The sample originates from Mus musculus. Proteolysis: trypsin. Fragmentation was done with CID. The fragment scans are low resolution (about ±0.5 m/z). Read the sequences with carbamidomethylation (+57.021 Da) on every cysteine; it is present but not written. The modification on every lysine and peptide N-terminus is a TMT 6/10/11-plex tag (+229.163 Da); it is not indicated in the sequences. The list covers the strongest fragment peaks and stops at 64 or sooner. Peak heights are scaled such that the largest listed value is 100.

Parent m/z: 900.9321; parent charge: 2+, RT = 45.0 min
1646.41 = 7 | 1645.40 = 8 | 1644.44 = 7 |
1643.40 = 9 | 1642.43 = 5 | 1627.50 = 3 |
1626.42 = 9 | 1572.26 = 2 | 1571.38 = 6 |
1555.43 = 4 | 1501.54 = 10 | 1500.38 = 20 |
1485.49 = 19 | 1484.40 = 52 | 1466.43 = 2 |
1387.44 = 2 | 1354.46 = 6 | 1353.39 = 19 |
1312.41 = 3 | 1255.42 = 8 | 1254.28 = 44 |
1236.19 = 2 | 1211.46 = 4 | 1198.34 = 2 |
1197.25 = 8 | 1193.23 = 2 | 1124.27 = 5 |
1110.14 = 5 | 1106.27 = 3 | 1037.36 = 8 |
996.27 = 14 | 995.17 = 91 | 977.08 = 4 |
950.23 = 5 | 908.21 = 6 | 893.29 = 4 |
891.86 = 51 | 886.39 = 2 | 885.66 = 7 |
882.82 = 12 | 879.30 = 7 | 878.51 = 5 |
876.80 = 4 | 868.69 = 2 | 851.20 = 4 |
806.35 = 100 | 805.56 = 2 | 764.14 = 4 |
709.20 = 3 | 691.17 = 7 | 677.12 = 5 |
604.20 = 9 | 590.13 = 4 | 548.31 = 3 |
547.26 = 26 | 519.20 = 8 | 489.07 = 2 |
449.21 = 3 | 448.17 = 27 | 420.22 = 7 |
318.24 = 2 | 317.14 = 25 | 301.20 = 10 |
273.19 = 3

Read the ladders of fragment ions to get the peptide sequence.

From precursor m/z 900.9321 and charge 2+, the neutral mass comes to 1799.850 Da.

With water plus a proton (19.018) as the starting point, the y ladder from the C-terminus reads:
y(n) 317.14: +298.12 = a gap that this step does not resolve
y(n) 489.07: +171.93 = possibly A + T, or D + G (order not shown)
y(n) 590.13: +101.06 = T
y(n) 677.12: +86.99 = S
y(n) 764.14: +87.02 = S
y(n) 851.20: +87.06 = S
y(n) 908.21: +57.01 = G
y(n) 995.17: +86.96 = S
y(n) 1197.25: +202.08 = possibly A + M, or D + S, or T + T (order not shown)
y(n) 1254.28: +57.03 = G
y(n) 1353.39: +99.11 = V
y(n) 1500.38: +146.99 = F
From the final y ion to the full peptide (MH+): 300.48 = A with the terminal +229.16

b series, reading in from the N-terminus, initial value a proton (1.007):
b1 301.20: +300.19 = A with the terminal +229.16
b2 448.17: +146.97 = F
b3 547.26: +99.09 = V
b4 604.20: +56.94 = G
b5 691.17: +86.97 = S
b6 806.35: +115.18 = D
b7 893.29: +86.94 = S
b8 950.23: +56.94 = G
b9 1037.36: +87.13 = S
b10 1124.27: +86.91 = S
b11 1211.46: +87.19 = S
b12 1312.41: +100.95 = T
b14 1484.40: +171.99 = possibly A + T, or D + G (order not shown)
b15 1555.43: +71.03 = A
b16 1626.42: +70.99 = A
Taking water and the last b ion from MH+ leaves 156.43 = R

These steps get as far as AFVGSDSGSSST(171.99 Da)AAR, leaving the gaps open.

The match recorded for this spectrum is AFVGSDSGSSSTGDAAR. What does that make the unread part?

GD accounts for the 171.99 gap (calc. 172.048).
The peptide's calculated mass is 1799.849 Da.

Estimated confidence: 99%
Identified fragments: 806.35 is b6 | 995.17 is y11 | 1484.40 is b14 | 891.86 is parent-H2O^2 | 1254.28 is y14 | 448.17 is b2 | 547.26 is b3 | 317.14 is y3 | 1500.38 is y16 | 1353.39 is y15 | 1485.49 is b14 iso1 | 996.27 is y11 iso1 | 301.20 is b1 | 1501.54 is y16 iso1 | 604.20 is b4 | 1626.42 is b16 | 1255.42 is y14 iso1 | 1037.36 is b9 | 1197.25 is y13 | 519.20 is a3 | 420.22 is a2 | 691.17 is b5 | 908.21 is y10 | 1354.46 is y15 iso1 | 1124.27 is b10 | 677.12 is y7 | 950.23 is b8 | 1555.43 is b15 | 893.29 is b7 | 851.20 is y9 | 1211.46 is b11 | 590.13 is y6 | 764.14 is y8 | 1627.50 is b16 iso1 | 548.31 is b3 iso1 | 273.19 is a1 | 1312.41 is b12 | 1106.27 is b10-H2O | 449.21 is b2 iso1 | 1466.43 is b14-H2O | 489.07 is y5 | 1236.19 is y14-H2O | 1198.34 is y13 iso1